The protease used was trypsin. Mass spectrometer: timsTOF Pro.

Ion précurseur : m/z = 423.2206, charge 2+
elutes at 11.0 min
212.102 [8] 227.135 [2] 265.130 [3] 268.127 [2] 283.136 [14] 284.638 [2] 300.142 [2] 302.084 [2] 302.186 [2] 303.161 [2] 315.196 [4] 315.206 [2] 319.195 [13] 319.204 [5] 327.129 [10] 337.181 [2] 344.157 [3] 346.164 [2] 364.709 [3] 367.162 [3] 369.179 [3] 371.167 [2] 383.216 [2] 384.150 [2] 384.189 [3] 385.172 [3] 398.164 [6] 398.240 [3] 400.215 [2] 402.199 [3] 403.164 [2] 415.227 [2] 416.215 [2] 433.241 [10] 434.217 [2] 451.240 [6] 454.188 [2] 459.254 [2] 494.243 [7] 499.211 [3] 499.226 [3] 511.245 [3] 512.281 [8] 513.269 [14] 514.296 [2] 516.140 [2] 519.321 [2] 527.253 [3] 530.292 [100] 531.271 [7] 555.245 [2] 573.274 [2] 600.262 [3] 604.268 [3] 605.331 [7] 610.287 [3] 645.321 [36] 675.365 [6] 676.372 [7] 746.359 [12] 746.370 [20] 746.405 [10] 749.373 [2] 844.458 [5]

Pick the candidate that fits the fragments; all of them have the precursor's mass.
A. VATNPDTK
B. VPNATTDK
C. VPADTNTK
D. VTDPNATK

VTDPNATK, choice D.

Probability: 99%
Fragment assignments: 319.20 = y3 +ATK | 433.24 = y4 +N | 530.29 = y5 +P | 645.32 = y6 +D | 746.37 = y7 +T | 527.25 = b5 | 415.23 = y4-H2O | 416.22 = y4-NH3 | 512.28 = y5-H2O | 513.27 = y5-NH3 | 212.10 = internal PN | 327.13 = internal DPN | 384.19 = internal PNAT